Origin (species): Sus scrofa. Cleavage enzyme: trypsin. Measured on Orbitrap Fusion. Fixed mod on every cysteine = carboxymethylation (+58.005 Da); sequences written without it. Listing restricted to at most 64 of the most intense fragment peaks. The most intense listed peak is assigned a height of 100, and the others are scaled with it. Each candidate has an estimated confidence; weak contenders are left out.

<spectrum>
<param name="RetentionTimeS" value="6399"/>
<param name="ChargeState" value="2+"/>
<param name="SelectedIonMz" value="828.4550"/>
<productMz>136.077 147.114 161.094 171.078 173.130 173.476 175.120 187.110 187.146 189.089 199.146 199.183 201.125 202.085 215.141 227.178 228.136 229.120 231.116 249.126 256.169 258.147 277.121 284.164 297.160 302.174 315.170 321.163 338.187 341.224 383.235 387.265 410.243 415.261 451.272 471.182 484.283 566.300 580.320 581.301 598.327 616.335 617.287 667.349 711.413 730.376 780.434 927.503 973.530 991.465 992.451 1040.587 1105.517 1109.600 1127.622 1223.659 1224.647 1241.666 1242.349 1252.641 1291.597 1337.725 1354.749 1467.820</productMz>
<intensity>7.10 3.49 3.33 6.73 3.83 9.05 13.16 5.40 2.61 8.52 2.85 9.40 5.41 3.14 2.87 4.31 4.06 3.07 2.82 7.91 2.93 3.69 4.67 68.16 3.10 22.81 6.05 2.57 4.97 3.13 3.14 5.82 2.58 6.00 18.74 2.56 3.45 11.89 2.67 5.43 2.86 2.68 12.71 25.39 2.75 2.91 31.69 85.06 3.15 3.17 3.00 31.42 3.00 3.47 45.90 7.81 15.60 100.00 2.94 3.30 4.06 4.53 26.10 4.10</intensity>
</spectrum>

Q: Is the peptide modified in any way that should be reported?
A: The answer is no.

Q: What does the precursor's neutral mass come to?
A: Multiplying (m/z − 1.00728) by 2 gives a neutral mass of 1654.895 Da.

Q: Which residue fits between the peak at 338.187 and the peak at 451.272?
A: The distance between the peaks is 113.085, which fits the residue mass of leucine or isoleucine (L/I), 113.084.

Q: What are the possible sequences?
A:
* STLINSLFLTDLYR - almost certain

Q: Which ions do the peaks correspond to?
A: y10+ at 1241.67, y7+ at 927.50, b3-H2O+ at 284.16, y9+ at 1127.62, y6+ at 780.43, y8+ at 1040.59, y11+ at 1354.75, y5+ at 667.35, b3+ at 302.17, y3+ at 451.27, y10-NH3+ at 1224.65, y1+ at 175.12, y4+ at 566.30, LI-CO internal at 199.18, b2+ at 189.09, y10-H2O+ at 1223.66, Y immonium at 136.08, b2-H2O+ at 171.08, INS internal at 315.17, b4+ at 415.26, a4+ at 387.27, SL internal at 201.13, y2+ at 338.19, y11-NH3+ at 1337.73, LI internal at 227.18, IN internal at 228.14, SL-CO internal at 173.13, y9-H2O+ at 1109.60, a2+ at 161.09, NS internal at 202.09, LIN internal at 341.22, INS-H2O internal at 297.16, DL internal at 229.12, TL internal at 215.14, b6-H2O+ at 598.33, b7-H2O+ at 711.41, b6+ at 616.34, TL-CO internal at 187.15, y2-NH3+ at 321.16

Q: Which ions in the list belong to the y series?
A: y1, y2, y3, y4, y5, y6, y7, y8, y9, y10 and y11.